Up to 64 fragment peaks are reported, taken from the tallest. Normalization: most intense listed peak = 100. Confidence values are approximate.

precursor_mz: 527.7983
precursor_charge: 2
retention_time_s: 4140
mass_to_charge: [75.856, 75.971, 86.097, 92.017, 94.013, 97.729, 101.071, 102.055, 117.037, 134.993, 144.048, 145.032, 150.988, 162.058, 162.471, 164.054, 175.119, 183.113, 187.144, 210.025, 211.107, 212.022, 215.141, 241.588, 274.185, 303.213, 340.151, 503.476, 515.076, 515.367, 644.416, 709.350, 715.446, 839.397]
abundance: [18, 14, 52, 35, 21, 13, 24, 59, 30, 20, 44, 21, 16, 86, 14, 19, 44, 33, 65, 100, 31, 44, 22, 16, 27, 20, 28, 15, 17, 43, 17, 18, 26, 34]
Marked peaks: 175.119 -> y1, 303.213 -> y2, 515.367 -> y4, 644.416 -> y5, 715.446 -> y6, 211.107 -> b2, 340.151 -> b3, 183.113 -> a2, 86.097 -> imm(L/I), 101.071 -> imm(Q), 102.055 -> imm(E)
Assignment: [-17.0265]-QVEAELVKR, high
Mods: cyclisation to pyroglutamate on the N-terminus; Error: +0.2 ppm; Explained intensity: 35%; Backbone bonds with an ion: 6 of 8; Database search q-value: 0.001; From protein: Ribosomal protein L27 (CHLRE_01g053600v5, A0A2K3E880); Residues: 92-100; Taxon: Chlamydomonas reinhardtii; Precursor neutral mass: 1053.582 Da; Residues whose order the peaks leave open: Q1-V2, L6-V7

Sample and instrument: The sample comes from Chlamydomonas reinhardtii. Protein digestion was performed with trypsin. Source instrument: Q Exactive.